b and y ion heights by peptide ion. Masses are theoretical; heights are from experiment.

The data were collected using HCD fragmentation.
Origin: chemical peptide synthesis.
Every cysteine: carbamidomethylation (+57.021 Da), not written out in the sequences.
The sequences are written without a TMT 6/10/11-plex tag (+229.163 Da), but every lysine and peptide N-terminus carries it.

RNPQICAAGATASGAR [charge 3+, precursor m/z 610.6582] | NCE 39
175.119;679 "y1"
193.639;210 "b1 2+"
246.156;40 "y2"
250.661;519 "b2 2+"
281.651;20 "y6 2+"
299.187;380 "b3 2+"
303.178;100 "y3"
363.216;999 "b4 2+"
386.271;150 "b1"
390.210;260 "y4"
419.758;300 "b5 2+"
461.247;300 "y5"
496.733;20 "y11 2+"
499.774;839 "b6 2+"
535.292;470 "b7 2+"
562.294;440 "y6"
570.811;380 "b8 2+"
597.367;80 "b3"
599.322;500 "b9 2+"
633.331;230 "y7"
634.840;310 "b10 2+"
685.364;220 "b11 2+"
690.353;849 "y8"
720.883;80 "b12 2+"
725.426;150 "b4"
761.390;649 "y9"
764.399;60 "b13 2+"
792.909;80 "b14 2+"
828.428;70 "b15 2+"
832.427;440 "y10"
992.458;350 "y11"
998.540;20 "b6"
1069.577;20 "b7"
1105.542;90 "y12"
1330.653;50 "y14"

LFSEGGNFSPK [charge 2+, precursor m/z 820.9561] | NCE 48
343.254;999 "b1"
376.276;380 "y1"
473.328;609 "y2"
490.323;390 "b2"
560.361;90 "y3"
577.355;180 "b3"
706.397;120 "b4"
707.429;30 "y4"
763.419;80 "b5"
820.440;100 "b6"
821.472;20 "y5"
934.483;120 "b7"

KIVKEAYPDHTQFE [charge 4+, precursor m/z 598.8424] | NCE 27
148.060;120 "y1"
294.218;40 "b1 2+"
295.129;340 "y2"
350.760;30 "b2 2+"
386.284;20 "b4 3+"
400.294;30 "b3 2+"
423.187;90 "y3"
429.299;50 "b5 3+"
452.978;60 "b6 3+"
507.332;220 "b7 3+"
524.235;60 "y4"
539.683;10 "b8 3+"
578.025;999 "b9 3+"
623.712;729 "b10 3+"
657.394;519 "b11 3+"
661.294;30 "y5"
678.963;30 "b6 2+"
700.080;280 "b12 3+"
760.494;40 "b7 2+"
866.534;90 "b9 2+"
873.374;20 "y7"
903.467;20 "y13 2+"

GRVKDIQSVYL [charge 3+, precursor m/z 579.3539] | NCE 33
132.102;164 "y1"
222.150;16 "b2 2+"
295.165;737 "y2"
450.313;33 "b4 2+"
507.827;868 "b5 2+"
564.369;82 "b6 2+"
628.398;197 "b7 2+"
671.914;803 "b8 2+"
721.448;999 "b9 2+"
725.435;33 "y10 2+"
802.980;262 "b10 2+"

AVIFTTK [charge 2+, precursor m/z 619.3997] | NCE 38
301.207;909 "b1"
376.276;619 "y1"
400.276;999 "b2"
477.323;290 "y2"
513.360;639 "b3"
578.371;360 "y3"
660.428;290 "b4"
725.440;529 "y4"
761.476;150 "b5"
838.524;380 "y5"
862.524;60 "b6"
937.592;190 "y6"

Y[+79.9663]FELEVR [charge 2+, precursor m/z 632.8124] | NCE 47
175.119;999 "y1"
274.187;879 "y2"
403.230;80 "y3"
473.200;450 "b1"
516.314;150 "y4"
620.268;310 "b2"
645.357;30 "y5"
749.311;609 "b3"
792.425;50 "y6"
862.395;110 "b4"
991.438;60 "b5"

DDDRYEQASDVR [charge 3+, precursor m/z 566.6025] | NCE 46
175.119;450 "y1"
274.187;999 "y2"
345.197;80 "b1"
366.180;60 "b4 2+"
447.711;20 "b5 2+"
460.224;160 "b2"
476.246;20 "y4"
512.233;70 "b6 2+"
547.283;30 "y5"
562.278;50 "y9 2+"
575.251;150 "b3"
576.262;90 "b7 2+"
611.781;20 "b8 2+"
655.297;20 "b9 2+"
675.342;30 "y6"
712.810;40 "b10 2+"
804.385;30 "y7"
894.415;10 "b5"
967.448;20 "y8"

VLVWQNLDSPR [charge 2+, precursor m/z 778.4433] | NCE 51
175.119;579 "y1"
272.172;220 "y2"
329.239;999 "b1"
359.204;340 "y3"
442.323;799 "b2"
474.231;20 "y4"
541.391;420 "b3"
587.315;10 "y5"
727.470;40 "b4"
855.529;20 "b5"

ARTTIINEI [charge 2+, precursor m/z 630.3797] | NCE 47
132.102;317 "y1"
261.145;16 "y2"
301.207;222 "b1"
330.206;999 "b4 2+"
375.187;32 "y3"
386.748;587 "b5 2+"
443.290;349 "b6 2+"
457.308;190 "b2"
500.311;460 "b7 2+"
558.356;63 "b3"
564.832;32 "b8 2+"
659.404;460 "b4"
772.488;444 "b5"
885.572;127 "b6"
999.615;95 "b7"

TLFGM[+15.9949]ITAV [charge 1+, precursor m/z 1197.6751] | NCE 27
331.218;220 "b1"
444.302;529 "b2"
591.370;809 "b3"
648.392;340 "b4"
754.380;40 "y7"
795.427;669 "b5"
867.464;90 "y8"
908.511;999 "b6"
1009.559;709 "b7"
1080.596;759 "b8"

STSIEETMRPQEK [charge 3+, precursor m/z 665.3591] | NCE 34
317.202;210 "b1"
365.718;320 "y4 2+"
376.276;300 "y1"
418.250;100 "b2"
443.769;80 "y5 2+"
505.282;130 "b3"
509.289;70 "y6 2+"
559.813;639 "y7 2+"
618.366;220 "b4"
624.334;569 "y8 2+"
632.824;629 "b9 2+"
681.350;20 "b10 2+"
688.856;130 "y9 2+"
730.430;999 "y4"
745.398;110 "y10 2+"
747.409;380 "b5"
788.914;170 "y11 2+"
809.901;110 "b12 2+"
839.438;250 "y12 2+"
876.451;320 "b6"
977.499;130 "b7"
1108.539;60 "b8"

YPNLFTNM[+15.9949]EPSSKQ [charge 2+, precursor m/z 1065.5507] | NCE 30
393.234;999 "b1"
490.286;36 "b2"
504.334;89 "y2"
591.366;89 "y3"
604.329;107 "b3"
678.398;18 "y4"
717.413;214 "b4"
775.451;749 "y5"
864.482;196 "b5"
869.438;285 "y13 2+"
904.494;143 "y6"
965.529;89 "b6"
992.516;161 "b13 2+"
1051.529;107 "y7"
1079.572;71 "b7"
1165.572;107 "y8"
1226.608;36 "b8"
1266.620;161 "y9"
1355.650;161 "b9"
1413.688;107 "y10"
1526.772;36 "y11"
1737.868;143 "y13"

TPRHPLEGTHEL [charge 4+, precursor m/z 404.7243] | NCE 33
132.102;40 "y1"
241.148;60 "b4 3+"
273.499;10 "b5 3+"
292.690;390 "b3 2+"
331.218;90 "b1"
354.208;30 "b7 3+"
361.219;999 "b4 2+"
373.215;20 "b8 3+"
398.203;100 "y3"
409.745;130 "b5 2+"
448.230;30 "y8 2+"
452.584;20 "b10 3+"
466.287;90 "b6 2+"
499.251;20 "y4"
530.809;50 "b7 2+"
556.273;60 "y5"
559.319;110 "b8 2+"
584.372;190 "b3"
609.843;150 "b9 2+"
685.315;80 "y6"
798.399;30 "y7"

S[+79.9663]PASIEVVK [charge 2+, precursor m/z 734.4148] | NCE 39
376.276;999 "y1"
397.169;799 "b1"
475.344;649 "y2"
565.258;90 "b3"
574.413;500 "y3"
703.455;450 "y4"
816.539;200 "y5"
894.417;60 "b6"
903.571;210 "y6"
974.608;80 "y7"
993.486;30 "b7"
1071.661;410 "y8"